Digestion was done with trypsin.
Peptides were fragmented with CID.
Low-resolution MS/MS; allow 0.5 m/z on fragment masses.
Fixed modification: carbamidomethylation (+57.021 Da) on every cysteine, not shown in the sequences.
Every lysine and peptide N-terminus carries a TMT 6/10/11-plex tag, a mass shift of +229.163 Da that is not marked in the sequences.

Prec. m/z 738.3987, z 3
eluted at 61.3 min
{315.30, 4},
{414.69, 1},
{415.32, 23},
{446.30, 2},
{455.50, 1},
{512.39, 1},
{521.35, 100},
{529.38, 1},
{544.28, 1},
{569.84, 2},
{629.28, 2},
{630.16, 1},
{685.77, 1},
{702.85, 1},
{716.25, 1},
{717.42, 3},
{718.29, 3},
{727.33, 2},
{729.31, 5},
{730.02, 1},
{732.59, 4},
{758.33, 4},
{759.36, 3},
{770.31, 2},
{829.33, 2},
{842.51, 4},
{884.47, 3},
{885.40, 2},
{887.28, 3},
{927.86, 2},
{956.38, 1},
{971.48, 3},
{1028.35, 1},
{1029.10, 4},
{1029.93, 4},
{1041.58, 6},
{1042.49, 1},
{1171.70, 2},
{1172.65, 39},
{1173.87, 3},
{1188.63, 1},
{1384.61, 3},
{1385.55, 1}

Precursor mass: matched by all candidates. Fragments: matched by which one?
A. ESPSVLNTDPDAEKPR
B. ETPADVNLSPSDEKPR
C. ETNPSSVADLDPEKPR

Answer: A

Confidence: firm
Peak identities:
y3^2: 315.30
y4: 758.33
y5^2: 415.32
y7: 1041.58
y7^2: 521.35
y14^2: 884.47
y15^2: 927.86
b5: 729.31
b6: 842.51
b9: 1172.65
b11: 1384.61
b14^2: 971.48
precursor-H2O^3: 732.59
y7 iso1: 1042.49
b11 iso1: 1385.55